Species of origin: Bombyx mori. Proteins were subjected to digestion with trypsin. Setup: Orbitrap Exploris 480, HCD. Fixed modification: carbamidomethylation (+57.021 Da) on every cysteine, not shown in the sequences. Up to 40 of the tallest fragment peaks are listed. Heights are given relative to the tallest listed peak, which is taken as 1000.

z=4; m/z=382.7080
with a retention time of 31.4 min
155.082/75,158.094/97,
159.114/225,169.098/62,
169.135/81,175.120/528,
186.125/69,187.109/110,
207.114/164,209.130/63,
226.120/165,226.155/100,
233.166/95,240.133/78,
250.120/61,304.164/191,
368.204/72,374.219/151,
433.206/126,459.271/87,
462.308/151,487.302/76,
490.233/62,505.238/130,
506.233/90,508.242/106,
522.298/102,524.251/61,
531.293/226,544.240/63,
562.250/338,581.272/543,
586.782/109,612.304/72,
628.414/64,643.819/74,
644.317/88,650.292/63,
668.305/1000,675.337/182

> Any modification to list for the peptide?
No, nothing to report.

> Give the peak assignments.
m/z 158.094: y1-NH3
m/z 175.120: y1
m/z 304.164: y2
m/z 433.206: y3
m/z 544.240: y4-H2O
m/z 562.250: y4
m/z 586.782: y9-NH3(2+)
m/z 612.304: internal-PQEEK
m/z 643.819: y10(2+)
m/z 644.317: y10(2+) M+1
m/z 675.337: y5

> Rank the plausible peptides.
{"LKPQEEKIEEER": "99%"}